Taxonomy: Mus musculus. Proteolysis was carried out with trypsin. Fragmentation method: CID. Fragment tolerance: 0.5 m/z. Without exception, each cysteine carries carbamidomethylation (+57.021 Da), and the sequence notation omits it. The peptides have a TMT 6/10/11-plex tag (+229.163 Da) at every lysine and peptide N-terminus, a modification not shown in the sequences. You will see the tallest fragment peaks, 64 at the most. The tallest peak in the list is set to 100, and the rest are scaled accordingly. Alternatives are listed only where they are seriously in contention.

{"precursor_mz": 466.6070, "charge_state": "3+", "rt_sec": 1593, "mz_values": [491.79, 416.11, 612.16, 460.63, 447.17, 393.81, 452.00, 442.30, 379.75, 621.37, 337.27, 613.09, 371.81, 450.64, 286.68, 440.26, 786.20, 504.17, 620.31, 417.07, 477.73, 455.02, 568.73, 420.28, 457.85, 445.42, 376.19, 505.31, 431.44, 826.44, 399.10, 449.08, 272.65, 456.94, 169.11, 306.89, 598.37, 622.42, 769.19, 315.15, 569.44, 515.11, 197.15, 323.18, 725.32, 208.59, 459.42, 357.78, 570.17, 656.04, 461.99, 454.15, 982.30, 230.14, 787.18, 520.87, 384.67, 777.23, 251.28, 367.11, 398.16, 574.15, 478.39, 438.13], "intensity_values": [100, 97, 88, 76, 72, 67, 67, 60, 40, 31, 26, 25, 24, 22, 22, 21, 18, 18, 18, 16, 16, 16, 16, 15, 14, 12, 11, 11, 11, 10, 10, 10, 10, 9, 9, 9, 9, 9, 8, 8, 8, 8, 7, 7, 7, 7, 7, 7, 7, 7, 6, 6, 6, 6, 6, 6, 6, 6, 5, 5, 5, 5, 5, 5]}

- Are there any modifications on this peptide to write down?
  No modifications to list.

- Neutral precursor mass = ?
  From (m/z − 1.00728) × 3 we get 1396.799 Da.

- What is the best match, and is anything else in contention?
  RGETLPVPGSR
How sure: near certain

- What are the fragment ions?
  416.11 is y4+ | 208.59 is y4++ | 515.11 is y5+ | 306.89 is y6++ | 725.32 is y7+ | 826.44 is y8+ | 478.39 is y9++ | 286.68 is b3++ | 337.27 is b4++ | 786.20 is b5+ | 393.81 is b5++ | 442.30 is b6++ | 982.30 is b7+ | 491.79 is b7++ | 568.73 is b9++ | 398.16 is y4-H2O+ | 399.10 is y4-NH3+ | 384.67 is b5-H2O++ | 612.16 is y6+ or b10++ | 460.63 is precursor-H2O+++ | 417.07 is y4+ isotope | 787.18 is b5+ isotope

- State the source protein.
  Peroxisomal ATPase PEX6 (Pex6, Q99LC9), residues 127 to 137.

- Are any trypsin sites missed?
  n = 1; after R1.